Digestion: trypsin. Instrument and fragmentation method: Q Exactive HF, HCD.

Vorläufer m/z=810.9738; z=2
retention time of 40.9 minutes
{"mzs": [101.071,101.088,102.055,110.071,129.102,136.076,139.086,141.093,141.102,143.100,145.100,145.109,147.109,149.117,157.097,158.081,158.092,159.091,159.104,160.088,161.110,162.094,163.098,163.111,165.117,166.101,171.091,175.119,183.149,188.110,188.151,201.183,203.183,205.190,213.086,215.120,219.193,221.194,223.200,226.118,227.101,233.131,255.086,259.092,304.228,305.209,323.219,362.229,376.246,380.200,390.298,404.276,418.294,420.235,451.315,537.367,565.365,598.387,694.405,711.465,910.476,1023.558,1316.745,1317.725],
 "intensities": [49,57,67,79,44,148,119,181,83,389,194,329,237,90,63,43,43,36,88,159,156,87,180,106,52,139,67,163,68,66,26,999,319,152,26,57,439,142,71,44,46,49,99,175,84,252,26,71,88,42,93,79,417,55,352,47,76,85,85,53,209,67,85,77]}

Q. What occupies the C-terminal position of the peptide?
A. That is lysine (K).

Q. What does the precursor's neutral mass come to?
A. With 1.00728 as the proton mass, (m/z − 1.00728) × 2 = 1619.933 Da.

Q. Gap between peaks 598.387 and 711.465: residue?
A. The interval measures 113.078 and matches leucine or isoleucine (L/I), residue mass 113.084.

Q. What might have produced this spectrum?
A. (itraq8)-LFETDIFK(itraq8) (near certain)

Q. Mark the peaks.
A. 102.06: immonium E, 305.21: cleaved tag, 390.30: a1+, 418.29: b1+, 451.32: y1+, 537.37: a2+, 565.37: b2+, 598.39: y2+, 694.41: b3+, 711.47: y3+, 910.48: b5+, 1023.56: b6+

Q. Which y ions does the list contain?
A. y1, y2 and y3.

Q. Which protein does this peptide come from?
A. Chloroplastic outer envelope membrane protein homolog (MAE_39210, B0JQ19), residues 523 to 530.